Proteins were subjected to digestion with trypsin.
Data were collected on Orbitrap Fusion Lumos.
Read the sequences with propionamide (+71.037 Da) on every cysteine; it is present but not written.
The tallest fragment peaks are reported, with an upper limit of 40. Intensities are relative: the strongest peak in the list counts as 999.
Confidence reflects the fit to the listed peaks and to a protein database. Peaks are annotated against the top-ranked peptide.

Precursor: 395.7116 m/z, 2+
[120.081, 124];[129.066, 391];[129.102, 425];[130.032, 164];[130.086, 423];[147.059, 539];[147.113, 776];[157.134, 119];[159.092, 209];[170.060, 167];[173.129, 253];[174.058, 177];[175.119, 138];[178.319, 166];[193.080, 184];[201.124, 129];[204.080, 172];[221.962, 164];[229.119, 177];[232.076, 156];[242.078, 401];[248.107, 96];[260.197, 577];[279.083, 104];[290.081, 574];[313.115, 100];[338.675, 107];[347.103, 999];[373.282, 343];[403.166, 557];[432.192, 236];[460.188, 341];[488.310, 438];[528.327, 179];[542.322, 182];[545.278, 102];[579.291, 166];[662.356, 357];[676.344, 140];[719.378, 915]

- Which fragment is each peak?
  {"347.103": "int(GCD)", "719.378": "y6", "147.113": "y1", "260.197": "y2", "403.166": "int(CDL)", "488.310": "y4", "129.102": "y1-H2O", "130.086": "y1-NH3", "129.066": "b2", "662.356": "y5", "373.282": "y3", "460.188": "int(GCDL)"}

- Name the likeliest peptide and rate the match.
  * AGCDLLK 0.99